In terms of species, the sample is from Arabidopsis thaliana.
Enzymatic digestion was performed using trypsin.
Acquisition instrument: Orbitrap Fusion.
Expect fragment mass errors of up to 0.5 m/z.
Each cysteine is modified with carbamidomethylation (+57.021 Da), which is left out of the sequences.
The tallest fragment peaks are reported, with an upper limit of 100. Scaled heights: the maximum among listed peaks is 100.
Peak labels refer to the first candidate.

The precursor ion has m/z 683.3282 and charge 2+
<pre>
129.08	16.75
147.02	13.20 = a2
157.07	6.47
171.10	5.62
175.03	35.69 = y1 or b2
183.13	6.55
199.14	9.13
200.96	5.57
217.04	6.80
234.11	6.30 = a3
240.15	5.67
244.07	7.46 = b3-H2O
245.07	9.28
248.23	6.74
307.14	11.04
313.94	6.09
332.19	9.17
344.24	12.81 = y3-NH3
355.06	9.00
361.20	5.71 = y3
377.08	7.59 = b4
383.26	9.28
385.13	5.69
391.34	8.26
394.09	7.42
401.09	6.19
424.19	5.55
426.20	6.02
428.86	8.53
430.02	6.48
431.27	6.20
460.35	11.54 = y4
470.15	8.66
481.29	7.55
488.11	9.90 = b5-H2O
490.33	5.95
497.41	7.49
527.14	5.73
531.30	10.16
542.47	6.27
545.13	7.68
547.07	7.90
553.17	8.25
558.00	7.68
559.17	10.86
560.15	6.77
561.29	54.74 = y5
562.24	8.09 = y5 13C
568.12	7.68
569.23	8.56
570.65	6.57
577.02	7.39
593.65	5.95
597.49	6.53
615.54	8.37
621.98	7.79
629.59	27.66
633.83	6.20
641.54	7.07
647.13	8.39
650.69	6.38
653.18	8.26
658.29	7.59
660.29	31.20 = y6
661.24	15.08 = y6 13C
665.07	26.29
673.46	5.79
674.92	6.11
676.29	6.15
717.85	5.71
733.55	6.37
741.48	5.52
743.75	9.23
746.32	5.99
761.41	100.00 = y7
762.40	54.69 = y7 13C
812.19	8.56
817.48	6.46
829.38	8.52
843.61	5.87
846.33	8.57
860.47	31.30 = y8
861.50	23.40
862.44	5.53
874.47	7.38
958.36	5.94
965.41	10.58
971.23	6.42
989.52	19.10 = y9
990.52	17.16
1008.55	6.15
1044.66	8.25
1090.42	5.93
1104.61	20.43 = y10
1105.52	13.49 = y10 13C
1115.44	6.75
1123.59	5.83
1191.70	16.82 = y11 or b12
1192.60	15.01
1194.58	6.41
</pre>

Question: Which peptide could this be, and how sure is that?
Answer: SSSDEVTVTVADR - 0.99